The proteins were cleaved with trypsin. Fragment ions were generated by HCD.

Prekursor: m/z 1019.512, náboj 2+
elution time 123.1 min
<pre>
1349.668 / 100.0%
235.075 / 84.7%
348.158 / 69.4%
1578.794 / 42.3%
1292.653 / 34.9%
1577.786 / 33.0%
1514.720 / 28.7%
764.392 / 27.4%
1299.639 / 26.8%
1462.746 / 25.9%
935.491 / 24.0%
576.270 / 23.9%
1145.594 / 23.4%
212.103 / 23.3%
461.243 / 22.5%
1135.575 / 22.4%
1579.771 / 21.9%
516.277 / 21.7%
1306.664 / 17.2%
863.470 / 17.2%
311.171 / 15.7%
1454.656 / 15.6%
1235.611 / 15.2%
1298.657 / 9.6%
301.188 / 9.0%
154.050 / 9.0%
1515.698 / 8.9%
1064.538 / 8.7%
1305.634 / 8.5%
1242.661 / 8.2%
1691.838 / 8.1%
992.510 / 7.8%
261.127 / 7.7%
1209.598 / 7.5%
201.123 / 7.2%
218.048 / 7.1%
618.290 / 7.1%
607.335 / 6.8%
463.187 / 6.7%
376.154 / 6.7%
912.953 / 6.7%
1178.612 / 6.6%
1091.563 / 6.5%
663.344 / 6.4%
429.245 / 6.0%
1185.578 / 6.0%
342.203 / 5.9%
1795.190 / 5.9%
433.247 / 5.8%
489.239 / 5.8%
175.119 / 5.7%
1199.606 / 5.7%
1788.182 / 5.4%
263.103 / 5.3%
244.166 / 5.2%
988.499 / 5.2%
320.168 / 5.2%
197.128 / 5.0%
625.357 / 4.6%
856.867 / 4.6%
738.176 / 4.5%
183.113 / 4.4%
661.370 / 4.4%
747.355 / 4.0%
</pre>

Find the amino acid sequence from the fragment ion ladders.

In neutral form, the 2+ precursor at m/z 1019.512 has a mass of 2037.009 Da.

The y series is read from the C-terminus and starts from water plus a proton (19.018):
y2 244.166: +225.148 = possibly K + P
y3 301.188: +57.022 = G
y4 429.245: +128.057 = Q
y5 516.277: +87.032 = S
y6 663.344: +147.067 = F
y7 764.392: +101.048 = T
y8 863.470: +99.078 = V
y9 992.510: +129.040 = E
y10 1091.563: +99.053 = V
y11 1178.612: +87.049 = S
y 1292.653: +114.041 = a gap consistent with N, or G + G
y 1349.668: +57.015 = G
y 1462.746: +113.078 = L/I
y 1577.786: +115.040 = D
What remains between the final y ion and the whole peptide (MH+)? 460.23 = a stretch of undetermined residues

b series, read from the N-terminus, starting from a proton (1.007):
b2 235.075: +234.068 = possibly M(+15.99) + S
b3 348.158: +113.083 = L/I
b4 461.243: +113.085 = L/I
b5 576.270: +115.027 = D

Putting the steps together: <234.068>LLDLG<114.041>SVEVTFSQG<225.148>. This is not a full sequence. Each L may be isoleucine.

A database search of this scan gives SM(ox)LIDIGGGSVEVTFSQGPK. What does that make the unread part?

SM(ox) accounts for the 234.068 gap (calc. 234.067).
GG accounts for the 114.041 gap (calc. 114.043).
PK accounts for the 225.148 gap (calc. 225.148).
Its calculated mass is 2037.009 Da, and the precursor gives 2037.009.

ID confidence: 99%
Fragment matches: y_2 244.166, y_3 301.188, y_4 429.245, y_5 516.277, y_6 663.344, y_7 764.392, y_8 863.470, y_9 992.510, y_10 1091.563, y_11 1178.612, y_12 1235.611, y_13 1292.653, y_14 1349.668, y_15 1462.746, y_16 1577.786, b_2 235.075, b_3 348.158, b_4 461.243, b_5 576.270, b_6-CH4SO 625.357, a_3 320.168, a_4 433.247, internal VT-H2O 183.113, internal VT 201.123, internal M(ox)L 261.127, internal LID 342.203, internal M(ox)LID 489.239, y_16 isotope 1578.794